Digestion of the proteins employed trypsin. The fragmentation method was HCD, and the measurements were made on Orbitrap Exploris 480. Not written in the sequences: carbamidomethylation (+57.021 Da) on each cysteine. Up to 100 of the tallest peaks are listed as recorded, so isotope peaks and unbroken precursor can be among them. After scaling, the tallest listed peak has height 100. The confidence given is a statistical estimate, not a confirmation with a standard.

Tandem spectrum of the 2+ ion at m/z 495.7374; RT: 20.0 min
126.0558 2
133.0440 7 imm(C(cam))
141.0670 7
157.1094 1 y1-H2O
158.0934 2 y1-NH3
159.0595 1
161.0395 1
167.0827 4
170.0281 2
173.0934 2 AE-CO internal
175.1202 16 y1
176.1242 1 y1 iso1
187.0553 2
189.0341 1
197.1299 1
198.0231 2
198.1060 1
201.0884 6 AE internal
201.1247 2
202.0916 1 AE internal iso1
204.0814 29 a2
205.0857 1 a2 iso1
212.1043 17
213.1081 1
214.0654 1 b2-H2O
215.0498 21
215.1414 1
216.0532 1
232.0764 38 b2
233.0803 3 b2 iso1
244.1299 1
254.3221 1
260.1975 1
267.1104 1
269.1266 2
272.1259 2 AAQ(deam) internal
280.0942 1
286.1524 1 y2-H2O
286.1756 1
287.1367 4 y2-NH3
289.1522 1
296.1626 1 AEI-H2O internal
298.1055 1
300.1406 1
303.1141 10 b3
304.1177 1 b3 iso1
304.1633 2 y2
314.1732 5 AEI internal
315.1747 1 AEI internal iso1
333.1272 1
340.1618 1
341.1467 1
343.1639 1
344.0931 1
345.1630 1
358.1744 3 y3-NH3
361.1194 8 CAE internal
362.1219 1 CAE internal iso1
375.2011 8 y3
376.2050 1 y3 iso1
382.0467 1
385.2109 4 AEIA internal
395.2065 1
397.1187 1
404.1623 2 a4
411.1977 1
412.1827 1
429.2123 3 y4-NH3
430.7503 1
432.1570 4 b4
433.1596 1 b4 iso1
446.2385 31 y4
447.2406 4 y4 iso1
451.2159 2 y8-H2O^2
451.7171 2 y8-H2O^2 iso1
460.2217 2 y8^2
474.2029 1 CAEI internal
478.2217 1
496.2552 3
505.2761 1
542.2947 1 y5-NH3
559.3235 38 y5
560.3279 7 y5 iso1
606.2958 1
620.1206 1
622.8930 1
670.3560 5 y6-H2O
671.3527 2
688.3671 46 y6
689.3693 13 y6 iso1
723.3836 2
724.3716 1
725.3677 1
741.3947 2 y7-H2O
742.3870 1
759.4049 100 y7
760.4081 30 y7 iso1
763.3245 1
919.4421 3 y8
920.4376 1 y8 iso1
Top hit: ACAEIAAQ(deam)R
Probability correct: 99%
Modified residues: deamidation on Q8
Elemental formula: C39H67N13O15S
Calculated monoisotopic mass: 989.4600 Da
Share of listed intensity explained: 83%
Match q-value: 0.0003
Order not shown by the fragments: none